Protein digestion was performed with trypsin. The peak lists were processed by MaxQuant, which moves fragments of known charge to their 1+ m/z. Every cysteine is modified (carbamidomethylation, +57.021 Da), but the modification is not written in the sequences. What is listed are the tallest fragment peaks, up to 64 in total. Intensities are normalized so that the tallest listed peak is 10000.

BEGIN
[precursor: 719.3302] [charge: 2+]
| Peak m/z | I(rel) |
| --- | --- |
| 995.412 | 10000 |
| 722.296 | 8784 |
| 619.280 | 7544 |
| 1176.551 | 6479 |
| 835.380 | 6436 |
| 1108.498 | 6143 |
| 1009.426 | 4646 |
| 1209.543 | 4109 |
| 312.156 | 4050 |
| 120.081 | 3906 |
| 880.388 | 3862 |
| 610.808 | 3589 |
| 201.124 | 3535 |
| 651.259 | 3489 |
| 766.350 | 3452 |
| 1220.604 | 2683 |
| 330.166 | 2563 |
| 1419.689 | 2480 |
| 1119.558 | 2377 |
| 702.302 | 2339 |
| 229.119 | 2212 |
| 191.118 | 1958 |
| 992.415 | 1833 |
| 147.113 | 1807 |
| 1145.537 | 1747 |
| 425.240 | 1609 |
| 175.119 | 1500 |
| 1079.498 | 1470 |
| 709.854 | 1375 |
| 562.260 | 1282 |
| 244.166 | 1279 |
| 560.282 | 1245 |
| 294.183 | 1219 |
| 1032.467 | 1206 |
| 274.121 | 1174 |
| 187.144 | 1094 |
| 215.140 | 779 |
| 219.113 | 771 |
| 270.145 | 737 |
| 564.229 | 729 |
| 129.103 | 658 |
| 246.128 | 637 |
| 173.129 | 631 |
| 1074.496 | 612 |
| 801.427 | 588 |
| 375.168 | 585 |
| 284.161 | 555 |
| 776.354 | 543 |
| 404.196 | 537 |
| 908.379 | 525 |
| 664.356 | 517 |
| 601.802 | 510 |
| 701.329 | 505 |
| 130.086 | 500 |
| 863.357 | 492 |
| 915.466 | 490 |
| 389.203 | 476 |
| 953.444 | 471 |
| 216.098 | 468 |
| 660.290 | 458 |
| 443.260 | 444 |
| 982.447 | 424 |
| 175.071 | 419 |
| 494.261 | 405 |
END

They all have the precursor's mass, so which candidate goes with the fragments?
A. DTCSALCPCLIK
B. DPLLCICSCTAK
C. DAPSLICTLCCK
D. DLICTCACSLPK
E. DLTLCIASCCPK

Pick E, DLTLCIASCCPK. The number of matched b and y ions is 1 for A, 1 for B, 1 for C, 5 for D and 12 for E.

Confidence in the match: near certain, 99%
Annotation: {"129.103": "y1-H2O", "130.086": "y1-NH3", "147.113": "y1", "187.144": "internal LT-CO", "201.124": "a2", "215.140": "internal LT", "229.119": "b2", "244.166": "y2", "246.128": "internal LC-CO", "274.121": "internal LC", "312.156": "b3-H2O", "330.166": "b3", "375.168": "internal TLC", "404.196": "y3", "425.240": "b4-H2O", "564.229": "y4", "651.259": "y5", "722.296": "y6", "835.380": "y7", "995.412": "y8", "1108.498": "y9", "1209.543": "y10"}